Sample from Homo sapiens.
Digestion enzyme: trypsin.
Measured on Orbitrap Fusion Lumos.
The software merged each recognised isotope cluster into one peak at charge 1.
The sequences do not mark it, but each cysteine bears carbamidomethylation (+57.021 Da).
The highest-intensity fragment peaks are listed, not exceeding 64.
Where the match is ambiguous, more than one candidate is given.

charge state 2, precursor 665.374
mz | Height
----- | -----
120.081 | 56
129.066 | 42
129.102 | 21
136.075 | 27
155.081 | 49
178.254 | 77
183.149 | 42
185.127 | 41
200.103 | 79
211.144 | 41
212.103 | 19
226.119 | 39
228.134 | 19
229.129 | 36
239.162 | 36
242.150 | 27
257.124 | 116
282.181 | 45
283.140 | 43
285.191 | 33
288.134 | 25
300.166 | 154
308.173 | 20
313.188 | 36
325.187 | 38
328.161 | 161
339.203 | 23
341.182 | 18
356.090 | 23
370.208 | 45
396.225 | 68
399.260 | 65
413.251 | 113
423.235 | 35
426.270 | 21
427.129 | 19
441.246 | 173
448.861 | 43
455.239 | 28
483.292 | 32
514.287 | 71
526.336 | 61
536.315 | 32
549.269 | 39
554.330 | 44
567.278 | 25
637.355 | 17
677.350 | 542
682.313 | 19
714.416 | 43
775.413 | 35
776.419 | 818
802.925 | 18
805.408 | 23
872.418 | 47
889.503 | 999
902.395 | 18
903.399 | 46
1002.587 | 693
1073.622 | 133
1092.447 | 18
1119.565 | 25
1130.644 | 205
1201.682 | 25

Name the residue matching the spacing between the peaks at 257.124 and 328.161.
The gap is 71.037, which matches alanine (A), residue mass 71.037.

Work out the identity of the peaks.
b2 (129.066); imm(Y) (136.075); y1 (185.127); b3 (200.103); a4 (229.129); internal-GAL (242.150); b4 (257.124); a5 (300.166); internal-AGAL (313.188); b5 (328.161); y3 (399.260); a6 (413.251); b6-H2O (423.235); b6 (441.246); y4 (514.287); a7 (526.336); b7-H2O (536.315); b7 (554.330); y5 (677.350); y6 (776.419); y7 (889.503); y8 (1002.587); y9 (1073.622); y10 (1130.644); y11 (1201.682)

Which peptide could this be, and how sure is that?
GAAGALLVYDITR[Label:13C(6)15N(4)]
Chance of being right: 99%

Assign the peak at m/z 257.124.
m/z 257.124 corresponds to b4, i.e. the first 4 residues (GAAG), charge 1+.

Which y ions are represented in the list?
y1, y3, y4, y5, y6, y7, y8, y9, y10 and y11.

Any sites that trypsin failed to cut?
No missed cleavages.